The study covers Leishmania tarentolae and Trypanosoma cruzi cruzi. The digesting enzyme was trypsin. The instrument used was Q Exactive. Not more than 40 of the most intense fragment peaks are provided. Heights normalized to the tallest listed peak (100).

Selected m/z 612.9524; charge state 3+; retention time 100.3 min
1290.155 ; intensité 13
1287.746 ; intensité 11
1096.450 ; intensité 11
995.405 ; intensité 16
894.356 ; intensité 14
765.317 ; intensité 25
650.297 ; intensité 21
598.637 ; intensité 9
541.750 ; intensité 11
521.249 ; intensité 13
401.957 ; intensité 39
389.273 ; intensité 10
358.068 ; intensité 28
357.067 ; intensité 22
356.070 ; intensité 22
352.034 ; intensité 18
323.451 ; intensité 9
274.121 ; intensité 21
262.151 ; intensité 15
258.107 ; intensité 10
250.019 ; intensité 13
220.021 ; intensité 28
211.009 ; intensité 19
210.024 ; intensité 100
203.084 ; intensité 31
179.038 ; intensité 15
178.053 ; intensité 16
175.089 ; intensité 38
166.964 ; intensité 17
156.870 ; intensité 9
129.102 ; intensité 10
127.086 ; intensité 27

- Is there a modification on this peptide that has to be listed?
  No, there is none to report.

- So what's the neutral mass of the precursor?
  1835.835 Da, calculated as (m/z − 1.00728) × 3.

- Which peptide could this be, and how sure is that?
  AMALGPSLTTEDEMQSR, 99%

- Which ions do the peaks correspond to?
  a2: 175.09
b2: 203.08
y2: 262.15
b3: 274.12
y4: 521.25
y5: 650.30
y6: 765.32
y7: 894.36
y8: 995.41
y9: 1096.45

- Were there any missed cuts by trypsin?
  Count: 0.